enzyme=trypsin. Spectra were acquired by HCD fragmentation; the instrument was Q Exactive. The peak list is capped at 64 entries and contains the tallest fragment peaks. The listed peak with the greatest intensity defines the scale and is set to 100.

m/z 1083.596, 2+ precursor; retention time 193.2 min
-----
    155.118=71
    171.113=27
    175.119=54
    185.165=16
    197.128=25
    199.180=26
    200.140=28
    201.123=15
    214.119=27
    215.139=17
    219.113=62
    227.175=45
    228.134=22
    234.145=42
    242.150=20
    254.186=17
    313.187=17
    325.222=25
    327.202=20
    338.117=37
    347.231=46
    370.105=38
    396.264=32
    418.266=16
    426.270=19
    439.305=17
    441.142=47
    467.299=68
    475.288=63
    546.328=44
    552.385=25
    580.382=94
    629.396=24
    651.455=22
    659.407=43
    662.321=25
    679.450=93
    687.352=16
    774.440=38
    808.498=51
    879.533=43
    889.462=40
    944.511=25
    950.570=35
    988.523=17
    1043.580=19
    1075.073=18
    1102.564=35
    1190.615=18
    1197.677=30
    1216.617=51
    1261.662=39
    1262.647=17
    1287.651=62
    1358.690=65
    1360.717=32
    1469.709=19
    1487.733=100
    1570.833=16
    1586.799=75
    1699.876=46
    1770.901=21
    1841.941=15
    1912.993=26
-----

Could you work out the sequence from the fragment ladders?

Precursor neutral mass is 2165.177 Da (m/z 1083.596, charge state 2+).

y series (read from the C-terminus; start 19.018, water plus a proton):
y2 234.145: +215.127 = maybe K + S; order not shown
y3 347.231: +113.086 = L/I
y4 418.266: +71.035 = A
y5 475.288: +57.022 = G
y6 546.328: +71.040 = A
y7 659.407: +113.079 = L/I
y8 774.440: +115.033 = D
y9 889.462: +115.022 = D
y10 988.523: +99.061 = V
y11 1102.564: +114.041 = N
y12 1216.617: +114.053 = N
y13 1287.651: +71.034 = A
y14 1358.690: +71.039 = A
y15 1487.733: +129.043 = E
y16 1586.799: +99.066 = V
y17 1699.876: +113.077 = L/I
y18 1770.901: +71.025 = A
y19 1841.941: +71.040 = A
y20 1912.993: +71.052 = A
Last y ion to whole peptide (MH+): 253.19 = an unresolved gap

b-ion ladder, read starting at the N-terminus, from a single proton (1.007):
b1 155.118: +154.111 = K with the terminal +26.02
b2 254.186: +99.068 = V
b3 325.222: +71.036 = A
b4 396.264: +71.042 = A
b5 467.299: +71.035 = A
b6 580.382: +113.083 = L/I
b7 679.450: +99.068 = V
b8 808.498: +129.048 = E
b9 879.533: +71.035 = A
b10 950.570: +71.037 = A

These steps get as far as (+26)-KVAAALVEAANNVDDLAGAL<215.127>, leaving the gaps open. Mass does not tell L from I, so L stands for either.

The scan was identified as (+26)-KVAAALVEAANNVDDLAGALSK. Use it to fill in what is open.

The gap of 215.127 is SK, calculated 215.127.
Calculated mass 2165.169 Da; observed 2165.177 Da.

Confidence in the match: 0.90
What each peak is: 155.118 [b1], 171.113 [internal VA], 201.123 [internal LS], 214.119 [internal NV], 234.145 [y2], 242.150 [internal VAA], 254.186 [b2], 313.187 [internal VAAA], 325.222 [b3], 327.202 [internal AAAL], 347.231 [y3], 396.264 [b4], 418.266 [y4], 439.305 [a5], 467.299 [b5], 475.288 [y5], 546.328 [y6], 552.385 [a6], 580.382 [b6], 651.455 [a7], 659.407 [y7], 679.450 [b7], 774.440 [y8], 808.498 [b8], 879.533 [b9], 889.462 [y9], 950.570 [b10], 988.523 [y10], 1075.073 [precursor-NH3^2], 1102.564 [y11], 1216.617 [y12], 1287.651 [y13], 1358.690 [y14], 1469.709 [y15-H2O], 1487.733 [y15], 1586.799 [y16], 1699.876 [y17], 1770.901 [y18], 1841.941 [y19], 1912.993 [y20]